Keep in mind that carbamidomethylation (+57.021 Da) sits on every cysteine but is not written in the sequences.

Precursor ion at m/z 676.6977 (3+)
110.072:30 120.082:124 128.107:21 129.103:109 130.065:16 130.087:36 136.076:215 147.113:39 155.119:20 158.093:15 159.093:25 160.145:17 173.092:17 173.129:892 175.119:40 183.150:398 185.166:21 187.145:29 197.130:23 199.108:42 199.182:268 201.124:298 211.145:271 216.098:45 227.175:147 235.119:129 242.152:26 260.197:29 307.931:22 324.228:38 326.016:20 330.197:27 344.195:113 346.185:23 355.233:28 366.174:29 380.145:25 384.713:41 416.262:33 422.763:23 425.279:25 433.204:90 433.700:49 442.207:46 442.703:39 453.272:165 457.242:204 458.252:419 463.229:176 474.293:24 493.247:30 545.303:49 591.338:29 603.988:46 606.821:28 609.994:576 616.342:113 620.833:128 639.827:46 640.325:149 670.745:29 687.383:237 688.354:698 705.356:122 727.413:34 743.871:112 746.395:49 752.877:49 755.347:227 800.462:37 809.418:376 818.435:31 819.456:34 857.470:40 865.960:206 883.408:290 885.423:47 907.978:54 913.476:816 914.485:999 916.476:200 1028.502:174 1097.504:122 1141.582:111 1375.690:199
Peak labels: y1 175.12; y3 416.26; y4 545.30; y5 616.34; y6 687.38; y6++ 344.20; y8 913.48; y8++ 457.24; y9 1028.50; y10 1141.58; y11++ 639.83; y12 1375.69; y12++ 688.35; y13++ 752.88; y14++ 809.42; y15++ 865.96; y16++ 914.49; y16+++ 609.99; b2 201.12; y1-NH3 158.09; y13-H2O++ 743.87; a2 173.13; int. PL-CO 183.15; int. VP 197.13; int. LL-CO 199.18; int. PL 211.15; int. LL 227.18; int. PH 235.12; int. QI 242.15; int. PLL 324.23; int. PLLE 453.27; int. PHLD 463.23; imm(H) 110.07
Likeliest peptide: TVPLLEPHLDPEAAEQIR - very strong, 99%
Mods: none; Calculated monoisotopic mass: 2027.0688 Da; Error: +1.2 ppm; Matched intensity: 70%; Bond coverage: 14 of 17; Protein: Protein phosphatase 1 regulatory subunit 1A (PPP1R1A, Q13522); Taxon: Homo sapiens; Neutral mass: 2027.071 Da; Residues whose order the peaks leave open: T1-V2, P11-E12, Q16-I17

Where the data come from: organism=Homo sapiens. Method used for fragmentation: HCD.